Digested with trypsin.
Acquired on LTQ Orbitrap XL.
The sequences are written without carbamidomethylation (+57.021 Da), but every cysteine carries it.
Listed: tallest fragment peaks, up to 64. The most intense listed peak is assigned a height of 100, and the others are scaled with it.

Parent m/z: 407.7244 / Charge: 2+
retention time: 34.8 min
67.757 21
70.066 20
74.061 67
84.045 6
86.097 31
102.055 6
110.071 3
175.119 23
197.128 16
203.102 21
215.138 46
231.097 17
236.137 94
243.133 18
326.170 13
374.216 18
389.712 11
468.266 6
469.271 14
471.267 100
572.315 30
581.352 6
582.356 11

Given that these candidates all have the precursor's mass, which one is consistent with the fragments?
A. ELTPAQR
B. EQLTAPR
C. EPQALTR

Choose A, ELTPAQR. b and y ions matched in the spectrum: 6 for A, 1 for B and 1 for C.

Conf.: good, 90%
Explained peaks:
m/z 70.07: immonium P
m/z 74.06: immonium T
m/z 84.05: immonium E-H2O
m/z 86.10: immonium L/I
m/z 102.06: a1
m/z 175.12: y1
m/z 215.14: a2
m/z 236.14: y4²⁺
m/z 243.13: b2
m/z 326.17: b3-H2O
m/z 374.22: y3
m/z 471.27: y4
m/z 572.32: y5